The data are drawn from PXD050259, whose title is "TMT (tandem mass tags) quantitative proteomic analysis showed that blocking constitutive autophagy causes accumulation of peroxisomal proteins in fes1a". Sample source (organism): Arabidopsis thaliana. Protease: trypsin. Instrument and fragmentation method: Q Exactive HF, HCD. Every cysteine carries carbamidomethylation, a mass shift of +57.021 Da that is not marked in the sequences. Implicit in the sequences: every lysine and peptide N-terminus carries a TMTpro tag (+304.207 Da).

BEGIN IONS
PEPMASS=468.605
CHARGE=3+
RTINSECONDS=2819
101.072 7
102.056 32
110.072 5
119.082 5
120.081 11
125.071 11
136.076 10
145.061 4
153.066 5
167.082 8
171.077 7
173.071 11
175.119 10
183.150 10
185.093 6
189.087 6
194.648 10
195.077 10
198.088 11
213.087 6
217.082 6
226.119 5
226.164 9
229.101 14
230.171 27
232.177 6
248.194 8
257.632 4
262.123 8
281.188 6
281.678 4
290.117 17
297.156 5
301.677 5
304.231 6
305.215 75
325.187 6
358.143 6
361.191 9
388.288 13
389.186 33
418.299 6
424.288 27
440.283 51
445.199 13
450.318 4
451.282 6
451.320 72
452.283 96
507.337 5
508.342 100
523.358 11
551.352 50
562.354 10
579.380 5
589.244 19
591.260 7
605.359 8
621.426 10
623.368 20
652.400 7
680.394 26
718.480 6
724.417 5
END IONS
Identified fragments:
| m/z | ion |
|---|---|
| 451.32 | y1+ +K |
| 226.16 | y1++ |
| 508.34 | y2+ +G |
| 623.37 | y3+ +D |
| 724.42 | y4+ +T |
| 452.28 | b1+ +F |
| 551.35 | b2+ +V |
| 680.39 | b3+ +E |
| 605.36 | y3-H2O+ |
| 424.29 | a1+ |
| 523.36 | a2+ |
| 652.40 | a3+ |
| 189.09 | TD-CO internal |
| 217.08 | TD internal |
| 102.06 | immonium E |
| 120.08 | immonium F |
| 305.22 | whole tag |
Plausible peptides:
- FVETDGK 0.98
Modifications: only the fixed ones | Elemental formula: C51[13C]14H104N10[15N]4O19 | Matched intensity: 55% | Bond coverage: 6 of 6 | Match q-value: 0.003 | Precursor neutral mass: 1402.793 Da | Order not shown by the fragments: none